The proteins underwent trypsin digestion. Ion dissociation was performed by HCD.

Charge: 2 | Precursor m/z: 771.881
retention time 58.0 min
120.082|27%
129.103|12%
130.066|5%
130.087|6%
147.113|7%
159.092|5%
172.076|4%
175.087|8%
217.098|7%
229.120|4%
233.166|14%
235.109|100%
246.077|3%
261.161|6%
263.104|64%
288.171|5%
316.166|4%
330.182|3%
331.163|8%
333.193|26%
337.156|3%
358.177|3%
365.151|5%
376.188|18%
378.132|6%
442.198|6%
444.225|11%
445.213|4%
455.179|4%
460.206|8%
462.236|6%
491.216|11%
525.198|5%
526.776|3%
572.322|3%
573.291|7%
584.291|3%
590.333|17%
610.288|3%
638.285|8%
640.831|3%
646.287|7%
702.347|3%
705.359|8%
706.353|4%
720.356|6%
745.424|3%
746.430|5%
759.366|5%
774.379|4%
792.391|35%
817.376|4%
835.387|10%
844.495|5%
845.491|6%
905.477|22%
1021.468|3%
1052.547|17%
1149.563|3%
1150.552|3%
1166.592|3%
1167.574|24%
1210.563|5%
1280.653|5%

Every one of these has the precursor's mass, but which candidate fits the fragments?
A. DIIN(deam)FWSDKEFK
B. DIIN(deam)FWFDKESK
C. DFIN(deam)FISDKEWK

The answer is C, DFIN(deam)FISDKEWK.

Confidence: confident, 99%
Annotated peaks: 235.109 a2, 263.104 b2, 792.391 y6, 120.082 immonium F, 333.193 y2, 1167.574 y9, 905.477 y7, 376.188 b3, 1052.547 y8, 590.333 y4, 233.166 FI-CO internal, 129.103 y1-H2O, 444.225 y3-H2O, 491.216 b4, 638.285 b5, 705.359 y5, 331.163 SDK internal, 460.206 SDKE internal, 147.113 y1, 130.087 y1-NH3, 462.236 y3, 261.161 FI internal, 1210.563 b10, 159.092 immonium W, 1280.653 y10, 774.379 y6-H2O, 229.120 IN(deam) internal, 445.213 y3-NH3, 316.166 y2-NH3, 640.831 y10++, 358.177 b3-H2O, 1149.563 y9-H2O, 584.291 y9++, 572.322 y4-H2O, 526.776 y8++, 1150.552 y9-NH3, 610.288 a5